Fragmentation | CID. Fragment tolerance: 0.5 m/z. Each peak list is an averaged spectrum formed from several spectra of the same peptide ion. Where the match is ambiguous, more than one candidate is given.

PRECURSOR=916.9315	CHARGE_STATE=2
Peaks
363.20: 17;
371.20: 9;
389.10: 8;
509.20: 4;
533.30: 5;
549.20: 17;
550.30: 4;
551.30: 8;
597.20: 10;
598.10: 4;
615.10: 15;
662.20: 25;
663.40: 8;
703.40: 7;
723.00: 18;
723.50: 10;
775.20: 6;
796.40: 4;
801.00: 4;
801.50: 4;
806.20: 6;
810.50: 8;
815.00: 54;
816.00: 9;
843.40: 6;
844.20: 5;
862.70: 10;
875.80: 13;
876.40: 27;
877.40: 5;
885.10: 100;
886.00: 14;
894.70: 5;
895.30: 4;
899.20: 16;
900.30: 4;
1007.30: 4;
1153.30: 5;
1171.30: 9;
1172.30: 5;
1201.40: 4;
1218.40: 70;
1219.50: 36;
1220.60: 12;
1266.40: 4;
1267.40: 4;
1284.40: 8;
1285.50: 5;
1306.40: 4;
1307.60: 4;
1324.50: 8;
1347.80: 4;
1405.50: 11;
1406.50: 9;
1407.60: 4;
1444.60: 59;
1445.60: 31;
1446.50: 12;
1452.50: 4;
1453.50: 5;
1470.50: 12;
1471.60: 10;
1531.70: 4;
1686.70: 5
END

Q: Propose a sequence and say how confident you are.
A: M(+15.99)GPSPEPNMTILWSEK [almost certain]

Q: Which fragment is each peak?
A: y10 (1218.40); y12 (1444.60); y14 2+ (815.00); y10 M+1 (1219.50); y12 M+1 (1445.60); y7 (876.40); y5 (662.20); y12 2+ (723.00); y3 (363.20); y4 (549.20); b6 (615.10); b13 (1470.50); b13 M+1 (1471.60); b6-H2O (597.20); b11 (1171.30); b12 (1284.40); b4 (389.10); y15 2+ (843.40); y6 (775.20); b11 M+1 (1172.30); b15 (1686.70); b12 M+1 (1285.50); b13-NH3 (1453.50); b11-H2O (1153.30); y7 M+1 (877.40); b12-H2O (1266.40); b13-H2O (1452.50); y4 M+1 (550.30); y10-NH3 (1201.40); y8 (1007.30); y13 (1531.70)

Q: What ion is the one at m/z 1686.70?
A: Assignment for m/z 1686.70: b15, i.e. the first 15 residues (MGPSPEPNMTILWSE), charge 1+.

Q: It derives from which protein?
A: Formate acetyltransferase 1 (pflB, P09373), residues 364 to 379.